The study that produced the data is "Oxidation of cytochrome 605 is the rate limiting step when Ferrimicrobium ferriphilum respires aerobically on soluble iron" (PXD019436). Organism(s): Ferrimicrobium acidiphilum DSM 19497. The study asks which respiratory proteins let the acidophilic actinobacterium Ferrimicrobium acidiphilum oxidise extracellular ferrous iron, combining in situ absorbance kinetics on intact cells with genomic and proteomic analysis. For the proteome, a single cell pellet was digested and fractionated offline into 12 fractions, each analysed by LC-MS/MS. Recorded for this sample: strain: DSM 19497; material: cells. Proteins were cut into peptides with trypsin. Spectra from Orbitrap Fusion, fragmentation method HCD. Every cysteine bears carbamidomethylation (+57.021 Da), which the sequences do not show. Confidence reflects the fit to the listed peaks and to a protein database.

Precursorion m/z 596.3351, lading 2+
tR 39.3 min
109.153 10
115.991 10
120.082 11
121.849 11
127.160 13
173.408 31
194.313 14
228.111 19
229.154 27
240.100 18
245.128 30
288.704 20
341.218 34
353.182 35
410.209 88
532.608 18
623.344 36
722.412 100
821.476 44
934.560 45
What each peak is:
623.34 y5
722.41 y6 +V
821.48 y7 +V
934.56 y8 +L
240.10 b2-H2O
353.18 b3-H2O
341.22 int(QLV)
120.08 imm F
Sequence: EQLVVELFSK
Match confidence: good
Modifications: none; Formula: C55H90N12O17; Share of listed intensity explained: 53%; Cleavages seen: 4 of 9; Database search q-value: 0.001; Organism: Ferrimicrobium acidiphilum; Order not fixed by the main ion series: E1-Q2, E6-K10